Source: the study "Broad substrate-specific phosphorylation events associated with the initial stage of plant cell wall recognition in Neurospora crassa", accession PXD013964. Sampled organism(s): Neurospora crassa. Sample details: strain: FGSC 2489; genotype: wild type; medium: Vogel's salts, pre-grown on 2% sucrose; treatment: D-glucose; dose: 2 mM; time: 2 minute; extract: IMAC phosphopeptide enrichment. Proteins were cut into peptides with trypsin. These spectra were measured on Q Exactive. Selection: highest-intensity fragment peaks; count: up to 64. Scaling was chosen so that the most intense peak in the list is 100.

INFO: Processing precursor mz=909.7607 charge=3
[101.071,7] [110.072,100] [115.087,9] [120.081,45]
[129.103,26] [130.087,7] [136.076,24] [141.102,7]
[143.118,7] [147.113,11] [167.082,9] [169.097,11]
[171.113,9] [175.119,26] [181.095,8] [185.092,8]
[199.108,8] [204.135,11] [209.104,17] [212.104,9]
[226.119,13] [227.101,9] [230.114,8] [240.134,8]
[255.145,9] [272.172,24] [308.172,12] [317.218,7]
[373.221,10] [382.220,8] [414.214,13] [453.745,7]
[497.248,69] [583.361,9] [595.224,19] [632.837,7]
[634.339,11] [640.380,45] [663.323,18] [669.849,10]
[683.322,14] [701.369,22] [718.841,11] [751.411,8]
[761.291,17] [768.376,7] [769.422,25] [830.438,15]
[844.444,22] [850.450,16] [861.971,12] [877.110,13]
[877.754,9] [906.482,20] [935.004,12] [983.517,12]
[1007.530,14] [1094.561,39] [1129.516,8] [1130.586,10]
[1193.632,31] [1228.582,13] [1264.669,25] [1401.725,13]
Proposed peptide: DAART[+79.9663]PS[+79.9663]PTGIVHAVSTHEGPITPR
ID confidence: 0.98
Lower-ranked matches: nothing close
Modified residues: phosphorylation on T5 and phosphorylation on S7 | Theoretical neutral mass: 2726.2579 Da | Precursor error: +0.9 ppm | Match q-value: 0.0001 | Observed mass: 2726.260 Da | Order not shown by the fragments: D1-R4, P6-S7, P8-V12, P21-I22
Annotation: 110.072 imm. H, 497.248 b5-H3PO4, 640.380 y6, 1094.561 y10, 1193.632 y11, 175.119 y1, 1264.669 y12, 769.422 y7, 272.172 y2, 701.369 y13^2, 906.482 y8, 595.224 b5, 209.104 int. HA, 683.322 b13-H3PO4^2, 1007.530 y9, 414.214 b4, 877.110 prec-H3PO4^3, 1401.725 y13, 1228.582 b12-H3PO4, 308.172 int. VHA, 935.004 y18^2, 718.841 b14-H3PO4^2, 373.221 y3, 583.361 y5, 255.145 y2-NH3, 171.113 int. GI, 230.114 a3, 199.108 int. PT, 1129.516 b11-H3PO4, 751.411 y7-H2O, 632.837 y12^2, 453.745 y8^2, 143.118 int. GI-CO, 768.376 b15-H3PO4^2